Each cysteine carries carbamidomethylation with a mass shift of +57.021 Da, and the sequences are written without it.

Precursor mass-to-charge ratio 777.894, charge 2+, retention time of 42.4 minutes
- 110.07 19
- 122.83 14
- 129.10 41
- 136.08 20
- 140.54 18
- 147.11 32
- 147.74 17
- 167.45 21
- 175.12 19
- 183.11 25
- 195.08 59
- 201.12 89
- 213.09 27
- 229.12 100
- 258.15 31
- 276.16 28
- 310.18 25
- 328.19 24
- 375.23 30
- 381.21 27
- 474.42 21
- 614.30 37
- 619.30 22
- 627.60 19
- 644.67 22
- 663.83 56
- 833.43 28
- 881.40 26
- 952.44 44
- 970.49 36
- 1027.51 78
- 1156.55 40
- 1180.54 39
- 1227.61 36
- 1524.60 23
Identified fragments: 110.07 Imm-H, 129.10 y1-18, 147.11 y1, 201.12 a2, 229.12 b2, 258.15 y2-18, 276.16 y2, 310.18 b3-18, 328.19 b3, 375.23 y3, 381.21 b4-18, 614.30 y11^2, 619.30 y5, 663.83 y12^2, 833.43 y7, 970.49 y8, 1027.51 y9, 1156.55 y10
ID: EVVAEGHTIEDVEK, 0.99
Monoisotopic mass: 1553.7573 Da
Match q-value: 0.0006
Precursor neutral mass: 1553.773 Da
Stretches of unproven order: E1-V2, T8-I9, E10-D11

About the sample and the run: The digesting enzyme was trypsin. The fragmentation method was HCD, and the measurements were made on Orbitrap Fusion Lumos.